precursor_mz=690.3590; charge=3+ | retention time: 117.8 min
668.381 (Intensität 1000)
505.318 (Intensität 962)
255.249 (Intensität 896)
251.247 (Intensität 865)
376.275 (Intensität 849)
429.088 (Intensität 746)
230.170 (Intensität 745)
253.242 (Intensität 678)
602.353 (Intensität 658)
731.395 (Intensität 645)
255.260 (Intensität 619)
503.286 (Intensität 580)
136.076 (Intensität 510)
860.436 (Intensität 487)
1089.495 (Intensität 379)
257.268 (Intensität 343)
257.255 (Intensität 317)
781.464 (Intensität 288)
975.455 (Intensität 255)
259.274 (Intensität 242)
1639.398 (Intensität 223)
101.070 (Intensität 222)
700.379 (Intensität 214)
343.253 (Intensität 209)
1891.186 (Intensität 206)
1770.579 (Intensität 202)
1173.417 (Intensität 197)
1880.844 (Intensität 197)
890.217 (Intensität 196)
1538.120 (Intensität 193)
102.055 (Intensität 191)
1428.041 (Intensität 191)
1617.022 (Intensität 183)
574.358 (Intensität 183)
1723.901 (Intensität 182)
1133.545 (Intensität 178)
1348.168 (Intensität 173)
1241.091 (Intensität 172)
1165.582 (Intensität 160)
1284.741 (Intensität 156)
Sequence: [TMT6plex]-LC[Carbamidomethyl]VEEDGGAQLYEK[TMT6plex] (confidence 0.99)
Mods: a TMT 6/10/11-plex tag on the N-terminus, carbamidomethylation on C2 and a TMT 6/10/11-plex tag on K14; Calculated mass: 2068.0553 Da; Error: -0.0 ppm; Explained intensity: 47%; Bond coverage: 9 of 13; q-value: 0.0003; Source protein: Hexose-6-phosphate dehydrogenase (glucose 1-dehydrogenase) (A0A3Q2CHZ9); Position in protein: 661-674; Protein's organism: Cyprinodon variegatus; Observed mass: 2068.055 Da; Stretches of unproven order: D6-Q10
Ions assigned:
376.28  y1
505.32  y2
668.38  y3
781.46  y4
343.25  b1
503.29  b2
602.35  b3
731.40  b4
860.44  b5
574.36  a3
101.07  immonium Q
102.06  immonium E
136.08  immonium Y
230.17  tag ion

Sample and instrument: The sample originates from Cyprinodon variegatus. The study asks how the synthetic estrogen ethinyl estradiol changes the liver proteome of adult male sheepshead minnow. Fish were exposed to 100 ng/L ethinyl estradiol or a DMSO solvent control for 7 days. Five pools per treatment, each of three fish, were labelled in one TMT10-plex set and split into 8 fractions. Sample conditions: run type: fraction series; material: liver; sex: male; TMT mix: 5 ethinyl estradiol 100 ng/L pools and 5 solvent control (DMSO) pools; time: 7 days exposure. Digestion enzyme: trypsin. Source instrument: LTQ Orbitrap Elite.